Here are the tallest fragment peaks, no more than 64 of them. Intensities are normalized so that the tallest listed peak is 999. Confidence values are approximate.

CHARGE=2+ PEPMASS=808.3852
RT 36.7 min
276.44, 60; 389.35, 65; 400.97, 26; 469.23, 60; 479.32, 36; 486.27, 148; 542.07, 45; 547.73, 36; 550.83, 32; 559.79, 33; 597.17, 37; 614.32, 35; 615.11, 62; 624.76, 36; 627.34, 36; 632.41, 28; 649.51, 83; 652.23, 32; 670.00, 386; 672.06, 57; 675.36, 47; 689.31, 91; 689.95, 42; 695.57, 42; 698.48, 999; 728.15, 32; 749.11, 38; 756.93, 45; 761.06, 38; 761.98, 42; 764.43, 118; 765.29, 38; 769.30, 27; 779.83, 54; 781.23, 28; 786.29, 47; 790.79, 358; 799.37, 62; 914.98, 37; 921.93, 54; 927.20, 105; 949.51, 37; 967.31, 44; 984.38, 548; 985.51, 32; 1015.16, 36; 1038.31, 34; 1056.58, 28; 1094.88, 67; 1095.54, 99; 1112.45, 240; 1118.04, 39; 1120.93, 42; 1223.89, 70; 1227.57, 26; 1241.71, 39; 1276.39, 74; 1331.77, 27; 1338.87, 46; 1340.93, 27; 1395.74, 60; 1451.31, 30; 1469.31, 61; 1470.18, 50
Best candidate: GYGPEQGYDFLLEK
Conf.: firm
Formula: C75H106N16O24 | Monoisotopic mass: 1614.7566 Da | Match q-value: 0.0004 | Protein: LL-diaminopimelate aminotransferase (dapL, A0A1F2PM16) | Position in protein: 71-84 | Species: Acetobacterium wieringae
Peak annotations: y3 (389.35); y5 (649.51); y6 (764.43); y7 (927.20); y8 (984.38); y9 (1112.45); y10 (1241.71); y11 (1338.87); y11++ (670.00); y12 (1395.74); y12++ (698.48); b7 (689.31); b9 (967.31); b11 (1227.57); y9-NH3 (1095.54); b5-H2O (486.27); b6-H2O (614.32); b9-H2O (949.51); y6 isotope (765.29); y8 isotope (985.51)

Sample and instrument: Species in the dataset: Acetobacterium wieringae and Anaerotignum neopropionicum DSM 3847. Experimental condition: strain: Acetobacterium wieringae strain JM + Anaerotignum neopropionicum DSM 3847; material: cell pellet; treatment: carbon monoxide with 20 mM acetate; medium: basal medium with 1 mM formate, 0.1 g/L yeast extract, 20 mM acetate, CO/N2/CO2 (50:30:20) headspace; time: day 4; extract: SDS lysate, in-gel trypsin digest; fraction: gel slice 2. The digest was prepared with trypsin. The peptide ions were fragmented by CID; the mass spectrometer was LTQ Orbitrap. Fragments were measured at unit resolution, so match them within 0.5 m/z.